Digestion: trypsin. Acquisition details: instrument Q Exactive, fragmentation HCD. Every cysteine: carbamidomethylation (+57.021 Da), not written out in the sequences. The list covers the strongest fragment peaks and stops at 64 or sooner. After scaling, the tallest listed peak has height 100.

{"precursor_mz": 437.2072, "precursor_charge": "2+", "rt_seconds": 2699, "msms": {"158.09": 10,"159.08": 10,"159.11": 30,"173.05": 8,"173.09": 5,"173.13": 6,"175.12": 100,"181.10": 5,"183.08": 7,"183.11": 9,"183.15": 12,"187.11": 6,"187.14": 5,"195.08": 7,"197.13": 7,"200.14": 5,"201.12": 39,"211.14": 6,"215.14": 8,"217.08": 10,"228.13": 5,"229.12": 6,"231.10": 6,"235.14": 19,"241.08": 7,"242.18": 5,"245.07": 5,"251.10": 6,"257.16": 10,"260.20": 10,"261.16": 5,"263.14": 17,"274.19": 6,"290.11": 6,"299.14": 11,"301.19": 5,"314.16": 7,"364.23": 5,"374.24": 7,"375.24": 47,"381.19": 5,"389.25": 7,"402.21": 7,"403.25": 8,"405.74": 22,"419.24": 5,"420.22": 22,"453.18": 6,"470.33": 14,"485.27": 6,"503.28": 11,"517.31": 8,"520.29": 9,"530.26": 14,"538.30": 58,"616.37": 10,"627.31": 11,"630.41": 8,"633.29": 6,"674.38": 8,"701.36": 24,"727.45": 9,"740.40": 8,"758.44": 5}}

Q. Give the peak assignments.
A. 175.12 y1, 274.19 y2, 375.24 y3, 538.30 y4, 701.36 y5, 173.05 b2, 158.09 y1-NH3, 257.16 y2-NH3, 520.29 y4-H2O

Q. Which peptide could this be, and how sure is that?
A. GDYYTVR
Confidence: 0.99

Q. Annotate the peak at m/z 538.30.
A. m/z 538.30 = y4; the last 4 residues (YTVR), charge 1+.

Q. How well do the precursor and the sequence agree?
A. The calculated value is m/z 437.2087, and the resulting error is -3.4 ppm.